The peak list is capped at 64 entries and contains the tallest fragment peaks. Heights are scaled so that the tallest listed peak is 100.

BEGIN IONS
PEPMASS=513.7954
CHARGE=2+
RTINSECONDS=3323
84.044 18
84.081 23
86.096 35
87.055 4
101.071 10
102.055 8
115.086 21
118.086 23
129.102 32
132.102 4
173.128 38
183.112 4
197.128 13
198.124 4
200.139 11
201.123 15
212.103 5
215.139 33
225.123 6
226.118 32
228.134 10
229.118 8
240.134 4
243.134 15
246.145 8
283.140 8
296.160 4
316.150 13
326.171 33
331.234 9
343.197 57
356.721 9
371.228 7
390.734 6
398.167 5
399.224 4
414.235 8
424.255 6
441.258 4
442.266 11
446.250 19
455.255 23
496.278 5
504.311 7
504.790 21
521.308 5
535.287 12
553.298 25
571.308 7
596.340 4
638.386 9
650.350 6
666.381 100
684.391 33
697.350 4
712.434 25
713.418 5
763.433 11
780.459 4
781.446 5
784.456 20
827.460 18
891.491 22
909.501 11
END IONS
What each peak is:
ion	m/z
immonium E-H2O	84.044
immonium K-NH3	84.081
immonium L/I	86.096
immonium Q	101.071
a1	102.055
y1	118.086
internal PQ-CO	198.124
internal AK	200.139
a2	215.139
b2-H2O	225.123
internal PQ	226.118
y2-H2O	228.134
y2-NH3	229.118
b2	243.134
y2	246.145
b3-H2O	296.160
y3-NH3	326.171
y3	343.197
internal KEL	371.228
b4-H2O	424.255
b4	442.266
b8-H2O²⁺	446.250
b8²⁺	455.255
prec-H2O²⁺	504.790
b5-H2O	553.298
b5	571.308
b6-H2O	666.381
b6	684.391
y6	713.418
b7-H2O	763.433
b7	781.446
y7	784.456
b8-H2O	891.491
b8	909.501
Potential peptides: {"ELAKELPQV": "99%"}
Modifications: none
Formula: C46H79N11O15
Monoisotopic mass: 1025.5757 Da
Error: +0.5 ppm
Intensity explained: 69%
Bond coverage: 7 of 8
Protein: Glutaredoxin-3 (GLRX3, O76003)
Position in protein: 55-63
Neutral mass: 1025.576 Da
Stretches of unproven order: E1-L2
Probably co-isolated: SLDPNAVKAL/2 at m/z 514.29, with y1 132.102, b2 201.123, b3 316.150, y3 331.234, b7 697.350, y7 712.434, y8 827.460

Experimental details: The sample was sourced from Homo sapiens. The peptides under study were measured in the absence of a protease digestion step. The spectra come from Orbitrap Fusion, and fragmentation was by HCD.